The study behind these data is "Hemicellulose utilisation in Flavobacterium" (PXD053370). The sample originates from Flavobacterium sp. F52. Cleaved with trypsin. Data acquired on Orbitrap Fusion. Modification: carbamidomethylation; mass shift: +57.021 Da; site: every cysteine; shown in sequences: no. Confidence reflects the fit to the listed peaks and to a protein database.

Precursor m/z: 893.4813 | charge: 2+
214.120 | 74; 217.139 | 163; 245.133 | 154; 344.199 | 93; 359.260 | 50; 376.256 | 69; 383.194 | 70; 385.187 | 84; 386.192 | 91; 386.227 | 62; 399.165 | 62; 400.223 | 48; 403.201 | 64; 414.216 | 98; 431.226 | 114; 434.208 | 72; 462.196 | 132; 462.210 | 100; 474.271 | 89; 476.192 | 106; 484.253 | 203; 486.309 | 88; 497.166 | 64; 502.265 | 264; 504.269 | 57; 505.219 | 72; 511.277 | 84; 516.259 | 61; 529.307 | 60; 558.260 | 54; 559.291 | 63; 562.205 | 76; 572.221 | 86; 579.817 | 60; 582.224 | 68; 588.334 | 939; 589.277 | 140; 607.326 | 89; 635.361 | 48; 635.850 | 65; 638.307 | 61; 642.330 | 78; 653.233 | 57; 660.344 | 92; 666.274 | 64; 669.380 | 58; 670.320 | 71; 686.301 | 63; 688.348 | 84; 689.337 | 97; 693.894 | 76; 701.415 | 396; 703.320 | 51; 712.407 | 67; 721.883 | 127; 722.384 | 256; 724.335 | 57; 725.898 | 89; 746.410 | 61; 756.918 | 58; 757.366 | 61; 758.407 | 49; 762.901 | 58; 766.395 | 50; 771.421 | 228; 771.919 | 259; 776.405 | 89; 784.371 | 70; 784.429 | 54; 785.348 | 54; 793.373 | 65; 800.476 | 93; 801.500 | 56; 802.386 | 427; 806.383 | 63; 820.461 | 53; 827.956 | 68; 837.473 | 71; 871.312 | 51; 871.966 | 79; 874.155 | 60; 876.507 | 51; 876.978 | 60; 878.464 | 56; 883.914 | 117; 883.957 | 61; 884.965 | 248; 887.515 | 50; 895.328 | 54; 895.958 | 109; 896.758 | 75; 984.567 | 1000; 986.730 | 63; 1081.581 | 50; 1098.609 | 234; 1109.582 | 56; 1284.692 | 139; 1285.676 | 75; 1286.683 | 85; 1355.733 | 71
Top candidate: MLVSAWNPSVLPDTKK
Estimated confidence: uncertain, 50%
Next best: MIVSAWNPSVLPDTKK - uncertain, 50%
The I/L forms fit the peaks equally well.
Precursor neutral mass: 1784.948 Da
Peak assignments (top candidate): 376.256 y3 | 588.334 y5 | 701.415 y6 | 800.476 y7 | 887.515 y8 | 984.567 y9 | 1098.609 y10 | 1284.692 y11 | 1355.733 y12 | 721.883 y13^2 | 771.421 y14^2 | 827.956 y15^2 | 245.133 b2 | 344.199 b3 | 431.226 b4 | 502.265 b5 | 688.348 b6 | 802.386 b7 | 1081.581 y10-NH3 | 762.901 y14-NH3^2 | 484.253 b5-H2O | 784.371 b7-H2O | 217.139 a2 | 474.271 a5 | 884.965 parent-NH3^2 | 771.919 y14^2 isotope